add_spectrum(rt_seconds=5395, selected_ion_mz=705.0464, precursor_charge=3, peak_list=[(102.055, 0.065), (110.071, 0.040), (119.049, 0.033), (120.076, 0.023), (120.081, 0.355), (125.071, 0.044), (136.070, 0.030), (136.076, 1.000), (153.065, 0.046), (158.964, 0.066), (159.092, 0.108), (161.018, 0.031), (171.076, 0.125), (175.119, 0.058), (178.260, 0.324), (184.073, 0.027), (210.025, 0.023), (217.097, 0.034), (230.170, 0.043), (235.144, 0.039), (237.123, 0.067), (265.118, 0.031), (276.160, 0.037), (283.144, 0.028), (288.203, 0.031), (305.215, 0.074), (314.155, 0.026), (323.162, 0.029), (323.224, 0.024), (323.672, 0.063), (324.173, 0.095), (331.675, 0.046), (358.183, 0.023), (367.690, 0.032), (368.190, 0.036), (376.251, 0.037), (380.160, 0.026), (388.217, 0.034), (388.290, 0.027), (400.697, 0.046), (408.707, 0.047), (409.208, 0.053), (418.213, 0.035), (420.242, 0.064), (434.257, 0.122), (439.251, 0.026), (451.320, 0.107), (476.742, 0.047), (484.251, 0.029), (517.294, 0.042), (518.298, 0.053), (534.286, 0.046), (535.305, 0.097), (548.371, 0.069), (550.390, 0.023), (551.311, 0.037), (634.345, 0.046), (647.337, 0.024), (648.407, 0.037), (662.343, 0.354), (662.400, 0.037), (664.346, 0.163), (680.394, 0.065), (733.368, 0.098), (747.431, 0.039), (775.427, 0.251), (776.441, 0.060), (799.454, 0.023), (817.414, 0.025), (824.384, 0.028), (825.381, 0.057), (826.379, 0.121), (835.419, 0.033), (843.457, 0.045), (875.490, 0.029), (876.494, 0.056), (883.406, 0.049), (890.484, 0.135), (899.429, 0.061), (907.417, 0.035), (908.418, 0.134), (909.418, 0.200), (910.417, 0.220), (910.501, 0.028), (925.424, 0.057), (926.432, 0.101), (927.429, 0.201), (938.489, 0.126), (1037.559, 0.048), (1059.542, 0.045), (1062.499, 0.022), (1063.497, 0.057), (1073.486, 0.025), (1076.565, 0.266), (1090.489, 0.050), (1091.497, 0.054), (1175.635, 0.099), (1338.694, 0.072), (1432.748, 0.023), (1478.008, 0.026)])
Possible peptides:
#1 [TMTpro]-DNQLYVWNNNFILR - almost certain
PTMs: a TMTpro tag on the N-terminus
Molecular formula: C91[13C]7H146N24[15N]2O26
Share of listed intensity explained: 42%
Observed mass: 2112.117 Da
Peak identities: {"F immonium": 120.08, "Y immonium": 136.08, "W immonium": 159.09, "y1+": 175.12, "y2+": 288.20, "cleaved tag": 305.22, "b1+": 420.24, "b2+": 534.29, "a3+": 634.35, "b3+": 662.34, "y5+": 662.40, "a4+": 747.43, "b4+": 775.43, "y6+": 776.44, "y7+": 890.48, "a5+": 910.50, "b5+": 938.49, "b6+": 1037.56, "y8-NH3+": 1059.54, "y8+": 1076.57, "y9+": 1175.64, "y10+": 1338.69}

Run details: Sample source (organism): Mus musculus. The sample: material: heart. The proteins had been digested by trypsin. How were the spectra acquired? On Orbitrap Fusion Lumos, using HCD.